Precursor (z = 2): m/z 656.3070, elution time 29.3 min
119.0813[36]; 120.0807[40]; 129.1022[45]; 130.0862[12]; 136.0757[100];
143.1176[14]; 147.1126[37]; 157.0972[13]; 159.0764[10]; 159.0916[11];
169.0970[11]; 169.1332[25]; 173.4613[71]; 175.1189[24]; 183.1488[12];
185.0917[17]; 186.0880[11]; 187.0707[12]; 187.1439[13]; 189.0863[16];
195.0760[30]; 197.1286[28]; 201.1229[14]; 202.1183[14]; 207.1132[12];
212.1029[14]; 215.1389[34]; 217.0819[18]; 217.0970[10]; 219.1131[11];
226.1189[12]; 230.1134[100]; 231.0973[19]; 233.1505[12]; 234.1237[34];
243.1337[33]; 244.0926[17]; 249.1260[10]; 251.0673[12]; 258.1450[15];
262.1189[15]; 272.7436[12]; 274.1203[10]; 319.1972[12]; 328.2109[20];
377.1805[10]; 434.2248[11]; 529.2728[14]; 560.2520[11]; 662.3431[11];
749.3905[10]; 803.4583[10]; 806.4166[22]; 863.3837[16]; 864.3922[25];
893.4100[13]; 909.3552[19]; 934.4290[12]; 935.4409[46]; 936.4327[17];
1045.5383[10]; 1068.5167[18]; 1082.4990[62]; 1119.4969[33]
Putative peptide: TQFASDLDDATK (very high, 99%)
PTMs: none; Chemical formula: C55H86N14O23; Calculated monoisotopic mass: 1310.5990 Da; Mass error: +0.3 ppm; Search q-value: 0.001; Specificity: one end was not made by the enzyme; Order not shown by the fragments: T1-Q2, S5-D8, A10-T11
Assignments: Imm-F 120.0807 | y1-H2O+ 129.1022 | y1-NH3+ 130.0862 | y1+ 147.1126 | a2+ 202.1183 | b2-H2O+ 212.1029 | b2+ 230.1134 | y3+ 319.1972 | b3+ 377.1805 | y4+ 434.2248 | y8+ 864.3922 | y9+ 935.4409 | y10+ 1082.4990

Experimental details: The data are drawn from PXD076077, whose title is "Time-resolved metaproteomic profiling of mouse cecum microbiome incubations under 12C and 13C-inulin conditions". Digestion was done with trypsin. The instrument was Orbitrap Fusion, and the fragmentation method was HCD.